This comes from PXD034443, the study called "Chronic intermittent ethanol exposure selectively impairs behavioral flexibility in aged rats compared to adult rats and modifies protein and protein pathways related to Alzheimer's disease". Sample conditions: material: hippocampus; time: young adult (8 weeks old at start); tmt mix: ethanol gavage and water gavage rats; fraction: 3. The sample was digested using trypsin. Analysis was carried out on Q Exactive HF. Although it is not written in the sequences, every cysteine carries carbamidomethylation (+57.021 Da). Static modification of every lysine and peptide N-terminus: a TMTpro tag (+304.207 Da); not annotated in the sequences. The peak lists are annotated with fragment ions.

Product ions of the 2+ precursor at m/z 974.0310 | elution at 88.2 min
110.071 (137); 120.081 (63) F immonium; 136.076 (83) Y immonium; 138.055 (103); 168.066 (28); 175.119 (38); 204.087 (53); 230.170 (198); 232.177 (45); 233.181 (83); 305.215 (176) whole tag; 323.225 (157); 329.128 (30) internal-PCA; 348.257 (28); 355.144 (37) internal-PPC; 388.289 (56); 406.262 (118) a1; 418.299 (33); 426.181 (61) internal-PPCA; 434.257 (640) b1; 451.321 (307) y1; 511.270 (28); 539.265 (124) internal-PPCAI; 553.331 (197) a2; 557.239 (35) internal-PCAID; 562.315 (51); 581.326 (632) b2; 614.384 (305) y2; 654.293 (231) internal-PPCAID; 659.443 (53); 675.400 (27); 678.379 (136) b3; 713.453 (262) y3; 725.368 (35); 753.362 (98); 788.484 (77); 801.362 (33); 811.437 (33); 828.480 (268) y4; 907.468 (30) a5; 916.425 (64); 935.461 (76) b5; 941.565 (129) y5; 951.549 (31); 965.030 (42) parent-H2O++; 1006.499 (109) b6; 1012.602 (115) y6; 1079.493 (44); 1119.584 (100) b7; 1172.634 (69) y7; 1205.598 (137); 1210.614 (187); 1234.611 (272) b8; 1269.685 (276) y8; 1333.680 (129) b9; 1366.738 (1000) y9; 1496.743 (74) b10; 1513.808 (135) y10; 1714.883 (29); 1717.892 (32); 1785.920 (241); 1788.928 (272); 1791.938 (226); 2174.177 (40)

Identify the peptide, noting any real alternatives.
1. EFPPCAIDVYK - very strong, 99%